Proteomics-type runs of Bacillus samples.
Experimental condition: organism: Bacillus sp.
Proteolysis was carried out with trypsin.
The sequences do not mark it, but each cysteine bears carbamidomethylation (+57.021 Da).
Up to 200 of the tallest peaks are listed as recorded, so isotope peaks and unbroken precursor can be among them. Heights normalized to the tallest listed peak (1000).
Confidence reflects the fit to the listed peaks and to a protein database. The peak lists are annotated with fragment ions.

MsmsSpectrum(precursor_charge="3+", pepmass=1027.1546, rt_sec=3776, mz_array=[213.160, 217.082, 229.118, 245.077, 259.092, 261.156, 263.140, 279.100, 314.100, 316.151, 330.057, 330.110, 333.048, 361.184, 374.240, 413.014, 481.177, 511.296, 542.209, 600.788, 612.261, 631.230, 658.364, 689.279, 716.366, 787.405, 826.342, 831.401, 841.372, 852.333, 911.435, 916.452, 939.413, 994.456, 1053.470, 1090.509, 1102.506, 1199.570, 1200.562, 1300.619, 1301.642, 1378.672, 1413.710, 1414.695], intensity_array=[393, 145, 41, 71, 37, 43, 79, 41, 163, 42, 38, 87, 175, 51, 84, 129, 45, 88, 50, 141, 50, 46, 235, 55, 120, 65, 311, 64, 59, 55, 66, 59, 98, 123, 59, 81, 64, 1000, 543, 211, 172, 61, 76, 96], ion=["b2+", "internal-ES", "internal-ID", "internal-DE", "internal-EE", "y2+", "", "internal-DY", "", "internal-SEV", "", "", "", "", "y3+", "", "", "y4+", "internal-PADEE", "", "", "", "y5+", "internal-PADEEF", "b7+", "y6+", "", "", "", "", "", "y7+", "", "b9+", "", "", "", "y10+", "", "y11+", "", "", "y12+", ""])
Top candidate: VLEAM(ox)GVDYIDESEVLTPADEEFHLNK 0.99
PTMs: oxidation on M5; Mass error: +1.3 ppm; Share of listed intensity explained: 52%; Bonds covered: 12 of 26; Precursor neutral mass: 3078.442 Da